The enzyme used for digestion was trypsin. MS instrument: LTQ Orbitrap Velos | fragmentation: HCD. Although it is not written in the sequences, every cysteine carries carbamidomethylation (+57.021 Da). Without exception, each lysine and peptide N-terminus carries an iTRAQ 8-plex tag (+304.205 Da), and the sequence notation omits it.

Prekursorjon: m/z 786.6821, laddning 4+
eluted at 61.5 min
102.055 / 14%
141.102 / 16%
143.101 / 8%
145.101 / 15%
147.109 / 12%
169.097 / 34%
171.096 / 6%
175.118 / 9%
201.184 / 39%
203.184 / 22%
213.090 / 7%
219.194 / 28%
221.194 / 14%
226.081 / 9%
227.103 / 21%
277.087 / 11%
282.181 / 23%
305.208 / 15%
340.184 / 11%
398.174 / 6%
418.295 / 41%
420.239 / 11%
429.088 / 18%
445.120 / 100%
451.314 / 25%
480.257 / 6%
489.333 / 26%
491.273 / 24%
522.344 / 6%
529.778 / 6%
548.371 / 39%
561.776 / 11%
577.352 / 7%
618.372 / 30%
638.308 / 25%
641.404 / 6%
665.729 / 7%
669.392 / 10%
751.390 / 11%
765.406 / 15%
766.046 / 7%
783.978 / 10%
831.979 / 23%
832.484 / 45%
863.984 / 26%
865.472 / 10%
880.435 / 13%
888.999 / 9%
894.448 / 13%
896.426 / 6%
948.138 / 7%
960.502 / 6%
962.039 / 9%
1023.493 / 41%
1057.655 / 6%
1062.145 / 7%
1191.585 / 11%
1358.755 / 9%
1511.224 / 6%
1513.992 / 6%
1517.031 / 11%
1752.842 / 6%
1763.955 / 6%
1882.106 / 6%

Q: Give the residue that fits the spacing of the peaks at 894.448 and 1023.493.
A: Here the gap is 129.045, a match for glutamate (E) with its residue mass of 129.043.

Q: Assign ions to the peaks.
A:
- y1 +K, 451.314
- y2 +A, 522.344
- y3 +M(+15.99), 669.392
- y10^2+, 863.984
- b1 +L, 418.295
- b2 +A, 489.333
- b3 +E, 618.372
- b4 +M(+15.99), 765.406
- b5 +E, 894.448
- b6 +E, 1023.493
- b8 +PA, 1191.585
- y10-CH4SO^2+, 831.979
- PAL internal, 282.181
- E immonium, 102.055
- intact tag, 305.208
- y10-CH4SO^2+ iso1, 832.484

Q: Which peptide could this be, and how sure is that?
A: LAEM(+15.99)EEPALLPGENIKDM(+15.99)AK - 0.99

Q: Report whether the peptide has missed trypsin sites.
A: No cut occurred after K16, so the count is 1.